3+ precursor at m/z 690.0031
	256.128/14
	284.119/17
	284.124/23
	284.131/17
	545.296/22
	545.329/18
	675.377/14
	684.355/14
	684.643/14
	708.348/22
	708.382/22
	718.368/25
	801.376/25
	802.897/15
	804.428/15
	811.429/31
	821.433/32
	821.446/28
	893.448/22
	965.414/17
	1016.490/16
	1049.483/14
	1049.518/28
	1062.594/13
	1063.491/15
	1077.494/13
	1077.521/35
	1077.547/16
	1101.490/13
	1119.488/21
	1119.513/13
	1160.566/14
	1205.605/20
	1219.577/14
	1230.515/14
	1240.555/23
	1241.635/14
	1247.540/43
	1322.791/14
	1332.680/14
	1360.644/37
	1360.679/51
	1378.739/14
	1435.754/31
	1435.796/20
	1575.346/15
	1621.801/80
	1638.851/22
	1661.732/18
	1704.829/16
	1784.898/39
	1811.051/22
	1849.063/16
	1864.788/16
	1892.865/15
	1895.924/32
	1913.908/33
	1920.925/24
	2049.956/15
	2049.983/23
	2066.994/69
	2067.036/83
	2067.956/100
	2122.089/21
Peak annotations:
ion	m/z
a3	256.13
b3	284.12
y5	545.30
y6	708.38
y12^2	718.37
y13-NH3^2	802.90
y7-NH3	804.43
y13^2	811.43
y7	821.45
b9-H2O	1101.49
b9	1119.49
b10-NH3	1230.52
b10	1247.54
b11	1360.64
y12	1435.75
y13	1621.80
b14-H2O	1704.83
y14	1784.90
y15-H2O	1895.92
y15	1913.91
Possible identities: {"GPEYWDRNTQIYKAQAQ": "near certain"}
Theoretical neutral mass: 2066.9810 Da
Species: Homo sapiens
Residues whose order the peaks leave open: G1-P2, D6-T9, K13-Q17

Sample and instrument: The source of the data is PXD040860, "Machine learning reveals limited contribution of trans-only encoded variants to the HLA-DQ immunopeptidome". Species sampled: Homo sapiens. Recorded for this sample: run type: fraction series; strain: IHW09013; material: HLA-homozygous B lymphoblastoid cells; medium: RPMI with 15% fetal bovine serum and sodium pyruvate; extract: HLA-DQ-bound peptides (SPVL3 antibody affinity eluate); fraction: RP-HPLC fraction 26. Enzyme field: none; sample not digested. Instrument | TripleTOF 5600.